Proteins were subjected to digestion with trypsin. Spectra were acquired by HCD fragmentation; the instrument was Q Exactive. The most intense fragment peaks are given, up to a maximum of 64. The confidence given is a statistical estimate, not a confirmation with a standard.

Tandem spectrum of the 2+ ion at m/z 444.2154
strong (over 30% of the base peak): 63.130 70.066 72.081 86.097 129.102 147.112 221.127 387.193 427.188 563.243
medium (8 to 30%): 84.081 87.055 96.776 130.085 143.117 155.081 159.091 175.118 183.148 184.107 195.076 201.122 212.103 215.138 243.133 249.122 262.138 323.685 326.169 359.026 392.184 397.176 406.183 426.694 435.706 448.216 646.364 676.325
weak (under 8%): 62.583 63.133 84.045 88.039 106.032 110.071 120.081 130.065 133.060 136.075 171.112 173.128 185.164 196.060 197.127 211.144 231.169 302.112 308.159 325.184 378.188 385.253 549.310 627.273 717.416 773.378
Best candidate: NPLDWDK - almost certain, 99%
Chemical formula: C40H58N10O13
Error: -2.5 ppm
Backbone bonds with an ion: 6 of 6
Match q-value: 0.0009
Neutral mass: 886.416 Da
Order not shown by the fragments: none
Fragment annotation: {"y1": 147.112, "y2": 262.138, "y3": 448.216, "y4": 563.243, "y5": 676.325, "y6": 773.378, "y6++": 387.193, "b2": 212.103, "b3": 325.184, "y1-H2O": 129.102, "y1-NH3": 130.085, "y6-H2O++": 378.188, "b2-NH3": 195.076, "b3-NH3": 308.159, "a1": 87.055, "a2": 184.107, "int(PL-CO)": 183.148, "int(PL)": 211.144, "int(DW)": 302.112, "int(PLD)": 326.169, "int(PLDWD)": 627.273, "immonium P": 70.066, "immonium K-NH3": 84.081, "immonium L/I": 86.097, "immonium D": 88.039, "immonium W": 159.091}